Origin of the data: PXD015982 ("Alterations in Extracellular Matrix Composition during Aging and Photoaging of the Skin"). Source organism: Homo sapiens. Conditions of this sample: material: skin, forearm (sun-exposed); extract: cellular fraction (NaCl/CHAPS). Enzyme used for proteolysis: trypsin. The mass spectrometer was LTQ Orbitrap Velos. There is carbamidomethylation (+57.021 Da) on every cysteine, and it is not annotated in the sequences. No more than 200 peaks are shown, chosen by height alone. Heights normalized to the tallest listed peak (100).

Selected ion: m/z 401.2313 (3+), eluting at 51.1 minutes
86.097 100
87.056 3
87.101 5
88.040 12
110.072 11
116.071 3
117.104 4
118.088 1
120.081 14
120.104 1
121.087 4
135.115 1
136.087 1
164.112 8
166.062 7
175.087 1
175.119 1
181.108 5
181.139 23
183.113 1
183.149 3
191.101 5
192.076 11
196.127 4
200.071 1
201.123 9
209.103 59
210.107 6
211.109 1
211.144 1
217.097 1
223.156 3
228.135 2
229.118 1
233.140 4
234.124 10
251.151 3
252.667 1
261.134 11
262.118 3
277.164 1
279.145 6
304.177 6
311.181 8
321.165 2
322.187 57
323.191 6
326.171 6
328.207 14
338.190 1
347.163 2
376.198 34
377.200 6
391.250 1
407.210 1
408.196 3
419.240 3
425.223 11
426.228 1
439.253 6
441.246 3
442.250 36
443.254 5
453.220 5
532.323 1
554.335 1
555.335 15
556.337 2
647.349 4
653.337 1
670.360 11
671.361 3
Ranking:
1. AHLPLDINFR[+6.0201] (prob. 0.99)
Modifications: a heavy SILAC label on R10; Precursor error: +0.8 ppm; Intensity explained: 79%; Bonds covered: 8 of 9; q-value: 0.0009; Protein's organism: Homo sapiens
Peak assignments: 86.097: immonium L/I | 209.103: b(2)+ | 322.187: b(3)+ | 442.250: y(3)+ | 181.139: y(1)+ | 555.335: y(4)+ | 328.207: y(2)+ | 120.081: immonium F | 88.040: immonium D | 425.223: y(3)-NH3+ | 670.360: y(5)+ | 110.072: immonium H | 234.124: internal-NF-CO | 201.123: internal-LD-CO | 311.181: y(2)-NH3+ | 164.112: y(1)-NH3+ | 326.171: internal-PLD | 323.191: b(3)+ isotope | 439.253: internal-LPLD | 304.177: b(3)-H2O+ | 210.107: b(2)+ isotope | 181.108: a(2)+ | 443.254: y(3)+ isotope | 87.101: immonium L/I isotope | 647.349: b(6)+ | 419.240: b(4)+ | 87.056: immonium N | 251.151: internal-HL | 671.361: y(5)+ isotope | 223.156: internal-HL-CO | 262.118: internal-NF | 183.149: internal-LP-CO | 228.135: internal-IN | 556.337: y(4)+ isotope | 229.118: internal-LD | 532.323: b(5)+ | 211.144: internal-LP | 426.228: y(3)-NH3+ isotope | 653.337: y(5)-NH3+ | 211.109: b(2)+ 2nd isotope